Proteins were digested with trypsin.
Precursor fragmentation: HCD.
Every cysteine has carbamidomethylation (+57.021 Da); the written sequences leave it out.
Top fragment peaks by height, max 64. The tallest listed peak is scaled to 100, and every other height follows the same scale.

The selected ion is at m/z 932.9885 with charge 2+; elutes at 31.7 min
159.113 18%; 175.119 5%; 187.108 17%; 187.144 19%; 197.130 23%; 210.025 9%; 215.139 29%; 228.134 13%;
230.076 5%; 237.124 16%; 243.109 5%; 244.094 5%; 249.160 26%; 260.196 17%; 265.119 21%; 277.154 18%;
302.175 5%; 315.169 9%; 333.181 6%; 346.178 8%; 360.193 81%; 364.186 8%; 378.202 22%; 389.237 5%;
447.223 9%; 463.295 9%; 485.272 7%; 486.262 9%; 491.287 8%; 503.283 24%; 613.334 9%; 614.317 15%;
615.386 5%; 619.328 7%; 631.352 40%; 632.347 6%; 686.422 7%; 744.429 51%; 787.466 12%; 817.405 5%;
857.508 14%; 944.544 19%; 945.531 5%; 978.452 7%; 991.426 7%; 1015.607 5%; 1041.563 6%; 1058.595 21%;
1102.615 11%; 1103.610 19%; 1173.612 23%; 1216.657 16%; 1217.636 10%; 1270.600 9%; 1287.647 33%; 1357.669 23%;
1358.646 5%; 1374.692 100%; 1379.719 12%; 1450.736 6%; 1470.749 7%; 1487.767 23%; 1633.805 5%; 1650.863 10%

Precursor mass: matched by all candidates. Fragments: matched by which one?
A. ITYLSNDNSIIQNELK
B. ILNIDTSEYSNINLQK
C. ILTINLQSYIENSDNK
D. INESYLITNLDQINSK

Option: A; peptide: ITYLSNDNSIIQNELK. Matched b and y ions by option: 16 for A, 1 for B, 0 for C and 1 for D.

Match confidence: 99%
Fragment matches:
- y2, 260.20
- y3, 389.24
- y4, 503.28
- y5, 631.35
- y6, 744.43
- y7, 857.51
- y8, 944.54
- y9, 1058.60
- y10, 1173.61
- y11, 1287.65
- y12, 1374.69
- y13, 1487.77
- y14, 1650.86
- b2, 215.14
- b3, 378.20
- b4, 491.29
- y4-H2O, 485.27
- y4-NH3, 486.26
- y5-H2O, 613.33
- y5-NH3, 614.32
- y9-NH3, 1041.56
- y12-NH3, 1357.67
- y13-NH3, 1470.75
- y14-NH3, 1633.81
- y14-NH3++, 817.41
- b2-H2O, 197.13
- b3-H2O, 360.19
- b9-NH3, 991.43
- a2, 187.14
- a4, 463.30
- internal ND, 230.08
- internal TY-CO, 237.12
- internal QN, 243.11
- internal NE, 244.09
- internal YL-CO, 249.16
- internal TY, 265.12
- internal YL, 277.15
- internal LSN, 315.17
- internal YLS-H2O, 346.18
- internal YLS, 364.19